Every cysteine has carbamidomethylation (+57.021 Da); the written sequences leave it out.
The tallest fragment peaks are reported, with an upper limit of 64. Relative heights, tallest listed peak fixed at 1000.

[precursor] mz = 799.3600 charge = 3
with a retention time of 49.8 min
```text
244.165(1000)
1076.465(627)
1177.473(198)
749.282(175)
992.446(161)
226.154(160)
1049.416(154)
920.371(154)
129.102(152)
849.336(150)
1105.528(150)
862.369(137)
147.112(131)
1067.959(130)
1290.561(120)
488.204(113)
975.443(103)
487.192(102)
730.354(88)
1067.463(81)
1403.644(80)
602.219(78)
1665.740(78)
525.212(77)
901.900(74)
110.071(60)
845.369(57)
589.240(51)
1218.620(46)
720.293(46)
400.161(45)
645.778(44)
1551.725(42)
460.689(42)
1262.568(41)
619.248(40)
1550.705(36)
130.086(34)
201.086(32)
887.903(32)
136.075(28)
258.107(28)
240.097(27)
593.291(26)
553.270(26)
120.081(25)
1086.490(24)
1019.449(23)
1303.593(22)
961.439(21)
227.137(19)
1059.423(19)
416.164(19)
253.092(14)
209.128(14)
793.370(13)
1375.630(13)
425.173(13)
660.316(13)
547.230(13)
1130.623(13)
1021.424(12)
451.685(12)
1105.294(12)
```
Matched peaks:
ion	m/z
y1 +K	147.11
y2 +P	244.17
y5 +FSD	593.29
y6 +H	730.35
y7 +D	845.37
y8 +F	992.45
y9 +I	1105.53
y9^2+	553.27
y10 +I	1218.62
b4	488.20
b5 +M	619.25
b6 +T	720.29
b7 +E	849.34
b7^2+	425.17
b8 +A	920.37
b8^2+	460.69
b9 +E	1049.42
b9^2+	525.21
b10 +Q	1177.47
b10^2+	589.24
b11 +I	1290.56
b11^2+	645.78
b12 +I	1403.64
b13 +F	1550.71
b14 +D	1665.74
b15^2+ +H	901.90
b16^2+ +F	975.44
b18^2+ +SD	1076.47
y1-H2O	129.10
y1-NH3	130.09
y2-H2O	226.15
y2-NH3	227.14
b5-NH3	602.22
b7-H2O^2+	416.16
b8-H2O^2+	451.69
b18-H2O^2+	1067.46
b18-NH3^2+	1067.96
a9	1021.42
a11	1262.57
EA internal	201.09
EQ-H2O internal	240.10
DH internal	253.09
EQ internal	258.11
FDH internal	400.16
DHFS internal	487.19
FDHF internal	547.23
imm. H	110.07
imm. F	120.08
Best hit: SREDMTEAEQIIFDHFSDPK at M+1
ID confidence: probable
Elemental formula: C103H155N27O37S | Theoretical neutral mass: 2394.0798 Da | Matched intensity: 89% | Bonds covered: 15 of 19 | Protein match: Proteasome activator complex subunit 4 (PSME4, Q14997) | Residues: 1298-1317 | Protein's organism: Homo sapiens | Neutral mass: 2395.058 Da (M+1 peak) | Order not fixed by the main ion series: S1-D4, S17-D18

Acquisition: In terms of species, the sample is from Homo sapiens. Digestion was done with trypsin. Fragmented using HCD.